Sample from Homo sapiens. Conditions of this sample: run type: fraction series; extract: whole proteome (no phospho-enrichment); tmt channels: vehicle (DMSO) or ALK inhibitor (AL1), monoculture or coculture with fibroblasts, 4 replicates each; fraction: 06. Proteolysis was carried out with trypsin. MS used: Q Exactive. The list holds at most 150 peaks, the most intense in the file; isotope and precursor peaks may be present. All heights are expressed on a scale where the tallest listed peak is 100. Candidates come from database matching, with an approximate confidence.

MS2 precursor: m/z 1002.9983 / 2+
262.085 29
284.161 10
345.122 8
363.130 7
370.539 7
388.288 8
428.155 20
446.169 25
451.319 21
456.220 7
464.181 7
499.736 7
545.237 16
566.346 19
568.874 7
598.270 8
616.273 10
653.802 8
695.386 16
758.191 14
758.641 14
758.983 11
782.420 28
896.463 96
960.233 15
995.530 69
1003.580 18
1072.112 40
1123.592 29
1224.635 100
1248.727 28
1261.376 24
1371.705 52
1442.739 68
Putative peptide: TC[Carbamidomethyl]TTVAFTQVNSEDK[TMTpro] (secure)
Modified residues: carbamidomethylation on C2 and a TMTpro tag on K15 | Chemical formula: C78[13C]7H138N20[15N]2O31S | Theoretical neutral mass: 2003.9795 Da | Precursor mass error: +1.3 ppm | Intensity explained: 71% | Cleavages seen: 13 of 14 | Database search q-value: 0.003 | Organism: Homo sapiens | Measured neutral mass: 2003.982 Da
Peak assignments: 451.319 (y1), 566.346 (y2), 695.386 (y3), 782.420 (y4), 896.463 (y5), 995.530 (y6), 1123.592 (y7), 1224.635 (y8), 1371.705 (y9), 1442.739 (y10), 262.085 (b2), 363.130 (b3), 464.181 (b4), 345.122 (b3-H2O), 446.169 (b4-H2O), 545.237 (b5-H2O), 616.273 (b6-H2O)